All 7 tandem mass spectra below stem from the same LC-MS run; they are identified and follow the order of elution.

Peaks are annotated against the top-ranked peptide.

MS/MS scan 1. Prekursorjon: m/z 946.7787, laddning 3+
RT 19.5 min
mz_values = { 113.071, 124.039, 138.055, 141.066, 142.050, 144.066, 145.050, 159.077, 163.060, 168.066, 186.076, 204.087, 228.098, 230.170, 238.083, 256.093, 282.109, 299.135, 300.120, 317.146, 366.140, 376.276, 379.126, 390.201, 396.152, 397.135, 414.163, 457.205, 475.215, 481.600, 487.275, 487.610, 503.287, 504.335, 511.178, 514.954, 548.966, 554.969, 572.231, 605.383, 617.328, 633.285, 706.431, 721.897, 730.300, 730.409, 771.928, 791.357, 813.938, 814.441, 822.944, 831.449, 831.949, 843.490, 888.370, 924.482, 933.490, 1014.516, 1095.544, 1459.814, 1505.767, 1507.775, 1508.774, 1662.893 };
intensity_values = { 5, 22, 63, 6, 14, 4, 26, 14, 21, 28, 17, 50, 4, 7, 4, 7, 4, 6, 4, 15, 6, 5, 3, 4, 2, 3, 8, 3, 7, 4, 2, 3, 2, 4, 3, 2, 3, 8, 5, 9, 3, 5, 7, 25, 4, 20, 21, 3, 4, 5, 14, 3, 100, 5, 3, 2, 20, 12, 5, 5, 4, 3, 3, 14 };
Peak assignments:
HexNAc fragment oxonium: 138.055
HexNAc fragment oxonium: 144.066
HexNAc-2H2O oxonium: 168.066
HexNAc-H2O oxonium: 186.076
HexNAc oxonium: 204.087
intact tag: 230.170
HexHexNAc oxonium: 366.140
y1: 376.276
b1: 390.201
Y0+++: 487.275
Y0+++ iso1: 487.610
b2: 503.287
y2: 504.335
Y1+++: 554.969
y3: 605.383
b3: 617.328
y4: 706.431
Y0++: 730.409
Y1++: 831.949
y5: 843.490
Y2++: 933.490
Y3++: 1014.516
Y4++: 1095.544
Y0: 1459.814
Y1: 1662.893
Proposed peptides:
- (tmt)-C(cam)LNHTTQK(tmt) carrying about 1379 Da of N-glycan of unsettled composition [90%]

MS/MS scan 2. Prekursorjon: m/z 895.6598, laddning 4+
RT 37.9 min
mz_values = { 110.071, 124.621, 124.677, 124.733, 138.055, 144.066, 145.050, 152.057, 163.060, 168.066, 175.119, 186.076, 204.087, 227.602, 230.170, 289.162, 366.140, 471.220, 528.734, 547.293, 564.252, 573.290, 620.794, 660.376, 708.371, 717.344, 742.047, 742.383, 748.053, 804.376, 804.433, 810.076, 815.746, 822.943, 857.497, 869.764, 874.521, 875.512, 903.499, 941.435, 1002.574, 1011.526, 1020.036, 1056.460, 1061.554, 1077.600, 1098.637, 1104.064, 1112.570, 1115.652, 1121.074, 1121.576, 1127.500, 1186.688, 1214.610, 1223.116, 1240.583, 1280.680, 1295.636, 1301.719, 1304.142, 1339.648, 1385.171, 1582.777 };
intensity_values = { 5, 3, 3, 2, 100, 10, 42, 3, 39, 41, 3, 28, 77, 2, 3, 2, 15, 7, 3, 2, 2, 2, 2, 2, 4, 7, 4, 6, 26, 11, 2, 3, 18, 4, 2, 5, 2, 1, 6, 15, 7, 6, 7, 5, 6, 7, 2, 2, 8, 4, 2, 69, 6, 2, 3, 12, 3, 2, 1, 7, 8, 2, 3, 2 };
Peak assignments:
imm. H: 110.071
HexNAc fragment oxonium: 138.055
HexNAc fragment oxonium: 144.066
HexNAc-2H2O oxonium: 168.066
y1: 175.119
HexNAc-H2O oxonium: 186.076
HexNAc oxonium: 204.087
intact tag: 230.170
y2: 289.162
HexHexNAc oxonium: 366.140
y8++: 471.220
y9++: 528.734
y10++: 564.252
y4: 573.290
y11++: 620.794
y6: 717.344
Y1+++: 748.053
y7: 804.376
Y2+++: 815.746
Y3+++: 869.764
y8: 941.435
Y0++: 1020.036
y9: 1056.460
b9: 1098.637
Y1++: 1121.576
y10: 1127.500
Y2++: 1223.116
y11: 1240.583
Y3++: 1304.142
y12: 1339.648
Y4++: 1385.171
y15: 1582.777
Proposed peptides:
- (tmt)-NISGVVLADHSGSFHNR with an N-glycan of about 1541 Da, composition not settled [90%]

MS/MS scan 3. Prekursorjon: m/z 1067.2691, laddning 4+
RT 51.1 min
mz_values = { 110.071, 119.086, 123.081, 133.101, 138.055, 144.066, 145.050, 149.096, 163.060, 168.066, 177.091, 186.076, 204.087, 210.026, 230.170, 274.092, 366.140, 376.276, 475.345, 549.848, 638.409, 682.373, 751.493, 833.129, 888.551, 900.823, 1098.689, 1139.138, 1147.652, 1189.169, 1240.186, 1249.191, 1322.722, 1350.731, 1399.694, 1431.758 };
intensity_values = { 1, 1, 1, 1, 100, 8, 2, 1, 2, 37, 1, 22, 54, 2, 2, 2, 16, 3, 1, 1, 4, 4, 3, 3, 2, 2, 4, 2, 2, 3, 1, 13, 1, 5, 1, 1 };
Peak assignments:
imm. H: 110.071
HexNAc fragment oxonium: 138.055
HexNAc fragment oxonium: 144.066
HexNAc-2H2O oxonium: 168.066
HexNAc-H2O oxonium: 186.076
HexNAc oxonium: 204.087
intact tag: 230.170
HexHexNAc oxonium: 366.140
y1: 376.276
y2: 475.345
y7++: 549.848
y3: 638.409
b4: 682.373
y4: 751.493
Y1+++: 833.129
y5: 888.551
Y2+++: 900.823
y7: 1098.689
Y0++: 1147.652
Y1++: 1249.191
Y2++: 1350.731
Y3++: 1431.758
Proposed peptides:
- (tmt)-LSHDGNETLPLHLYVK(tmt) carrying about 1972 Da of N-glycan of unsettled composition [90%]

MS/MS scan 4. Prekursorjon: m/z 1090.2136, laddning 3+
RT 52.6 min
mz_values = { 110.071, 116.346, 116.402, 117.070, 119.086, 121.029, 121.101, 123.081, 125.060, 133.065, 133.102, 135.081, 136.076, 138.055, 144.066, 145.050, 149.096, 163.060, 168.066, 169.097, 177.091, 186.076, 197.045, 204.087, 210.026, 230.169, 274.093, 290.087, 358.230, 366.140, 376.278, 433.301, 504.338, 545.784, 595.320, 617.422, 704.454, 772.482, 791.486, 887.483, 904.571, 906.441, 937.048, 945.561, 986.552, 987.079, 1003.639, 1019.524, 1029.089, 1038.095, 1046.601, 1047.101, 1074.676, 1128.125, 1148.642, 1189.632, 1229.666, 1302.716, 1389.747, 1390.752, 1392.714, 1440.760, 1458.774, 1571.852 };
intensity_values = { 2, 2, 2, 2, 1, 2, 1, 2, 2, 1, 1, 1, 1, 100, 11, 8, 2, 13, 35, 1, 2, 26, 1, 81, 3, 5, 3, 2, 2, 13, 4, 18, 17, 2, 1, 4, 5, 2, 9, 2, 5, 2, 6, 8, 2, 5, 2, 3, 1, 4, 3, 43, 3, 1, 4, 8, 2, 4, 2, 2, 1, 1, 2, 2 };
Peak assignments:
HexNAc fragment oxonium: 138.055
HexNAc fragment oxonium: 144.066
HexNAc-2H2O oxonium: 168.066
HexNAc-H2O oxonium: 186.076
HexNAc oxonium: 204.087
intact tag: 230.169
b1: 358.230
HexHexNAc oxonium: 366.140
y1: 376.278
y2: 433.301
y3: 504.338
y4: 617.422
y5: 704.454
y6: 791.486
b7: 887.483
y7: 904.571
Y0++: 945.561
b8: 986.552
y8: 1003.639
Y1++: 1047.101
y9: 1074.676
Y2++: 1148.642
Y3++: 1229.666
Proposed peptides:
- (tmt)-QSNGSIAVISSLAGK(tmt) with an N-glycan of about 1379 Da, composition not settled [90%]

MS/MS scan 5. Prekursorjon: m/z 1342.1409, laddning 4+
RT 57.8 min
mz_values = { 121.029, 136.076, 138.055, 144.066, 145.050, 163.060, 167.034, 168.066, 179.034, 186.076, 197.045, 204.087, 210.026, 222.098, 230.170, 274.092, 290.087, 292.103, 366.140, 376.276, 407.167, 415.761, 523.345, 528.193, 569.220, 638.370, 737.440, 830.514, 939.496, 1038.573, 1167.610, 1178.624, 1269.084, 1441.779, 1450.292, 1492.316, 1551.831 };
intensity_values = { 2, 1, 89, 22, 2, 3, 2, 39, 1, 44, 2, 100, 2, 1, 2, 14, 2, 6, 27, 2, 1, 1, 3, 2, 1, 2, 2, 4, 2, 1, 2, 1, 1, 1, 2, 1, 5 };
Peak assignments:
imm. Y: 136.076
HexNAc fragment oxonium: 138.055
HexNAc fragment oxonium: 144.066
HexNAc-2H2O oxonium: 168.066
HexNAc-H2O oxonium: 186.076
HexNAc oxonium: 204.087
intact tag: 230.170
NeuAc-H2O oxonium: 274.092
NeuAc oxonium: 292.103
HexHexNAc oxonium: 366.140
y1: 376.276
b3++: 415.761
y2: 523.345
Hex2HexNAc oxonium: 528.193
y3: 638.370
y4: 737.440
b3: 830.514
y6: 939.496
y7: 1038.573
y8: 1167.610
Y0++: 1450.292
Y1++: 1551.831
Proposed peptides:
- (tmt)-K(tmt)QDSPQYNLSIEVSDVDFK(tmt) carrying about 2466 Da of N-glycan of unsettled composition [90%]

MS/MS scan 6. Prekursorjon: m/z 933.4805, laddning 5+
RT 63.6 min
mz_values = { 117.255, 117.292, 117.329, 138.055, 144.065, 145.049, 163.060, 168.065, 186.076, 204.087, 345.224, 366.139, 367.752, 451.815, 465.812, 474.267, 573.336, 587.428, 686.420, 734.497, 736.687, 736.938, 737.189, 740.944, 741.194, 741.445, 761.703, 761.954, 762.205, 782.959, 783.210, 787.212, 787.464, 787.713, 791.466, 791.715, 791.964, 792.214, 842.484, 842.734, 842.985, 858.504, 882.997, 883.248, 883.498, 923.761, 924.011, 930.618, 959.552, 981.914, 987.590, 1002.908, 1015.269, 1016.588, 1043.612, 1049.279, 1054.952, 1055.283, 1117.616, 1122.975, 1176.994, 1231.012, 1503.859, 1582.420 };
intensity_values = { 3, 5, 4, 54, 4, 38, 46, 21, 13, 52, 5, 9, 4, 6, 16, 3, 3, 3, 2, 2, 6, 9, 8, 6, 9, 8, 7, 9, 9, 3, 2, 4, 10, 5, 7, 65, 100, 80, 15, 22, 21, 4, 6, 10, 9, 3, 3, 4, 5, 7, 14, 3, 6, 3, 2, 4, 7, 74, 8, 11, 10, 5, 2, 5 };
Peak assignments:
HexNAc fragment oxonium: 138.055
HexNAc fragment oxonium: 144.065
HexNAc-2H2O oxonium: 168.065
HexNAc-H2O oxonium: 186.076
HexNAc oxonium: 204.087
y3: 345.224
HexHexNAc oxonium: 366.139
b2++: 367.752
b4++: 465.812
y4: 474.267
y5: 573.336
b1: 587.428
y6: 686.420
b2: 734.497
Y0++++: 740.944
Y0++++ iso1: 741.194
Y0++++ iso2: 741.445
y7: 787.464
Y1++++: 791.715
Y1++++ iso1: 791.964
Y1++++ iso2: 792.214
Y2++++: 842.484
Y2++++ iso1: 842.734
Y2++++ iso2: 842.985
y8: 858.504
Y3++++: 882.997
Y3++++ iso1: 883.248
Y3++++ iso2: 883.498
b4: 930.618
y9: 959.552
Y0+++: 987.590
b12-NH3++: 1043.612
Y1+++: 1055.283
Y2+++: 1122.975
Y3+++: 1176.994
Y4+++: 1231.012
Y1++: 1582.420
Proposed peptides:
- (tmt)-K(tmt)FPVPFQK(tmt)ENVTATLVELGR carrying about 1703 Da of N-glycan of unsettled composition [90%]

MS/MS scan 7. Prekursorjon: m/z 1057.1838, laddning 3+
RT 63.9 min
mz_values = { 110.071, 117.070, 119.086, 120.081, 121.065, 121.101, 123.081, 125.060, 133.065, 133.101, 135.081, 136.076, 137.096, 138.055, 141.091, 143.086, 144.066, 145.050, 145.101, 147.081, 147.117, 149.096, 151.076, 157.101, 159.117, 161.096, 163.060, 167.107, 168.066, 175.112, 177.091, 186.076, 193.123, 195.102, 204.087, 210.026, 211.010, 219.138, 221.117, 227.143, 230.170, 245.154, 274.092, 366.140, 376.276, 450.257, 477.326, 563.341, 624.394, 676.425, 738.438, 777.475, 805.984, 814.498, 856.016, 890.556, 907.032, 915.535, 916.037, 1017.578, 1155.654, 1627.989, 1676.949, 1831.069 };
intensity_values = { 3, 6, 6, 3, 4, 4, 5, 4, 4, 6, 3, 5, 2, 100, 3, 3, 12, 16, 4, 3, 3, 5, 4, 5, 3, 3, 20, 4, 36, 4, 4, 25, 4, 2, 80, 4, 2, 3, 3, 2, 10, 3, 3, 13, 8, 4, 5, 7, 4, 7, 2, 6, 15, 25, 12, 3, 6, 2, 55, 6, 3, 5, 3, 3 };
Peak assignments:
imm. F: 120.081
imm. Y: 136.076
HexNAc fragment oxonium: 138.055
HexNAc fragment oxonium: 144.066
HexNAc-2H2O oxonium: 168.066
HexNAc-H2O oxonium: 186.076
HexNAc oxonium: 204.087
intact tag: 230.170
HexHexNAc oxonium: 366.140
y1: 376.276
b2: 450.257
y2: 477.326
b3: 563.341
y3: 624.394
b4: 676.425
y4: 738.438
b5: 777.475
Y0++: 814.498
b6: 890.556
Y1++: 916.037
Y2++: 1017.578
Y0: 1627.989
Y1: 1831.069
Proposed peptides:
- (tmt)-GYLLTLNFTK(tmt) plus an N-glycan near 1541 Da; its composition is open, taking the precursor as the M+1 isotope peak [90%]

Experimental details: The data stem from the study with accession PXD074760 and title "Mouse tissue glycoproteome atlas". Species sampled: Mus musculus. The sample: strain: C57BL/6N; material: small intestine; extract: glycopeptide enriched (ZIC-HILIC); sex: 5 male and 5 female mice plus pooled reference in one TMT set. Protease for the digest: trypsin. Acquisition: HCD on Orbitrap Exploris 240.